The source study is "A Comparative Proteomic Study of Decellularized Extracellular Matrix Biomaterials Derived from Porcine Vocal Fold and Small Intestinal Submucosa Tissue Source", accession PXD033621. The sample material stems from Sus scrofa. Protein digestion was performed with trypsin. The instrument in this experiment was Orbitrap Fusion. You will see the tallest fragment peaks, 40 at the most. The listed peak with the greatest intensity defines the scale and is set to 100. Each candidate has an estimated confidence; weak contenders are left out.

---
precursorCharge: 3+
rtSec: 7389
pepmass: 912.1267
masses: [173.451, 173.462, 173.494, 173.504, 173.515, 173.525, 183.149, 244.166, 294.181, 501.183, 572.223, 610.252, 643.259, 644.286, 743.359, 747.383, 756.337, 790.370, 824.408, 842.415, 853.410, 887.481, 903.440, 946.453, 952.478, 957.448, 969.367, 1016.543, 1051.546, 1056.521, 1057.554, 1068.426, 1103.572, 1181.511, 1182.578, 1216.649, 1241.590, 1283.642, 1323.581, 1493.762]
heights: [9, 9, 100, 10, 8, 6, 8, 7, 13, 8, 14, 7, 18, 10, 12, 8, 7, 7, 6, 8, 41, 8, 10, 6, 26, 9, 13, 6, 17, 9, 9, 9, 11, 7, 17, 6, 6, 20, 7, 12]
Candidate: TADQDLVVDVGQPLTMVVPYDAYPK
Assignment confidence: 0.99
Molecular formula: C123H192N28O40S | Theoretical neutral mass: 2733.3571 Da
Assignments: [(853.410, "y7"), (952.478, "y8"), (1283.642, "y11"), (1182.578, "y10"), (1051.546, "y9"), (743.359, "b7"), (1493.762, "y13"), (644.286, "b6"), (1056.521, "b10"), (957.448, "b9"), (842.415, "b8"), (747.383, "y13^2+"), (244.166, "y2"), (610.252, "int(PYDAY)"), (1241.590, "b12"), (824.408, "b8-H2O")]